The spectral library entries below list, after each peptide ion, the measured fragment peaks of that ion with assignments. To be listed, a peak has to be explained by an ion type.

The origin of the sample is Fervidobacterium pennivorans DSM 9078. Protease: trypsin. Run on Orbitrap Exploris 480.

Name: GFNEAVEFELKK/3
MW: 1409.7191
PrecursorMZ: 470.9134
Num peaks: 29
120.08 100 imm. F
129.10 45 y1-H2O
130.09 8 y1-NH3
143.12 8 int(AV-CO)
147.11 15 y1
171.11 4 int(AV)
173.09 3 int(EA-CO)
177.10 82 a2
201.09 3 int(EA)
201.12 6 int(VE-CO)
205.10 11 b2
216.10 13 int(NE-CO)
226.08 6 int(NE-H2O)
229.12 7 int(VE)
242.19 6 int(LK)
244.09 22 int(NE)
275.21 9 y2
277.12 4 int(EF)
315.13 11 int(NEA)
388.22 4 y6-H2O(2+)
388.29 7 y3
406.16 5 int(EFE)
446.76 3 y7(2+)
517.34 5 y4
664.40 12 y5
775.43 4 y6-H2O
793.44 21 y6
892.51 12 y7
963.55 12 y8
Certainty: very strong